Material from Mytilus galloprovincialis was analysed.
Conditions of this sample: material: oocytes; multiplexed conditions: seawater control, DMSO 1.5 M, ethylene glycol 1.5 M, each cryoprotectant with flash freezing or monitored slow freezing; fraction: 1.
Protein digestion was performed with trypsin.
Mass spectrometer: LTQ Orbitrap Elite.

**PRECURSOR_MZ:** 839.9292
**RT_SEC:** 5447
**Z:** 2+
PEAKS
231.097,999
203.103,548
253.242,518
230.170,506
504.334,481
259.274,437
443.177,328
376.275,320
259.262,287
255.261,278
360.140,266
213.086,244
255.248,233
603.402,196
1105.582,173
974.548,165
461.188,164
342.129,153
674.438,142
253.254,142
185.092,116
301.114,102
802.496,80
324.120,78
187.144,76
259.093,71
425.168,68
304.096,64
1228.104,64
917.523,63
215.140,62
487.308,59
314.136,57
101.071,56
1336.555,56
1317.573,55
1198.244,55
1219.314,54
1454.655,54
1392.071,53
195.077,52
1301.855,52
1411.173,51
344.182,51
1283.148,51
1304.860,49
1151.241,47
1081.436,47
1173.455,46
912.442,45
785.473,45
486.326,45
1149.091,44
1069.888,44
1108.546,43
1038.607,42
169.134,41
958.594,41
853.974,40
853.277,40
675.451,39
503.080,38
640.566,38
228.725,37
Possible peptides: {"TEETIMGDQAVQK(tmt)": "99%"}
Chemical formula: C67[13C]4H120N17[15N]O26S; Monoisotopic mass: 1677.8446 Da; Matched intensity: 61%; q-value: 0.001
Explained peaks: 101.071 [immonium Q], 187.144 [int TI-CO], 203.103 [a2], 213.086 [b2-H2O], 215.140 [int TI], 230.170 [tag ion], 231.097 [b2], 259.093 [int EE], 301.114 [int GDQ], 304.096 [int MGD], 342.129 [b3-H2O], 344.182 [int ETI], 360.140 [b3], 376.275 [y1], 443.177 [b4-H2O], 461.188 [b4], 486.326 [y2-H2O], 487.308 [y2-NH3], 504.334 [y2], 603.402 [y3], 674.438 [y4], 785.473 [y5-NH3], 802.496 [y5], 917.523 [y6], 974.548 [y7], 1105.582 [y8]